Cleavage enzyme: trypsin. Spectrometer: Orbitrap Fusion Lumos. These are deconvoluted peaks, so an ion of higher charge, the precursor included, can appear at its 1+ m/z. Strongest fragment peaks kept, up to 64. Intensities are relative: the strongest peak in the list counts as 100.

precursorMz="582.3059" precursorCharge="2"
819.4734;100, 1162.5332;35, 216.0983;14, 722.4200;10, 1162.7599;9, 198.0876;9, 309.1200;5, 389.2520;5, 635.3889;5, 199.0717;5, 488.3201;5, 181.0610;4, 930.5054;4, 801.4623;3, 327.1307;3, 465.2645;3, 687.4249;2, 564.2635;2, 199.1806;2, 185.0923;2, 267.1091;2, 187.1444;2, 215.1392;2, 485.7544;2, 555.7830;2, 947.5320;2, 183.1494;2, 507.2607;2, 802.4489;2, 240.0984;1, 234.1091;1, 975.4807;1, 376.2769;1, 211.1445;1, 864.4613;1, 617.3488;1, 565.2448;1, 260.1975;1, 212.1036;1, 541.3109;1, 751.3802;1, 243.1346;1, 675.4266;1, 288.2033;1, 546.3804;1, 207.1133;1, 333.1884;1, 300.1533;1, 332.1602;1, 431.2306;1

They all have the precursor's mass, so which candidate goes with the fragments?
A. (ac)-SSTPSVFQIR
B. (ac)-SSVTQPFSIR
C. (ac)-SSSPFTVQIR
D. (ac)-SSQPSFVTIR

D fits best. Matched b and y fragment ions: 2 for A, 2 for B, 2 for C and 7 for D.

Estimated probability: 99%
Fragment annotation:
mz,ion
185.0923,int. PS
187.1444,int. TI-28
198.0876,int. SQ-18
199.0717,b2-18
215.1392,int. TI
216.0983,int. SQ
288.2033,y2
327.1307,b3-18
332.1602,int. PSF
389.2520,y3
431.2306,int. PSFV
465.2645,y8-18(2+)
488.3201,y4
635.3889,y5
722.4200,y6
801.4623,y7-18
802.4489,y7-17
819.4734,y7
930.5054,y8-17
947.5320,y8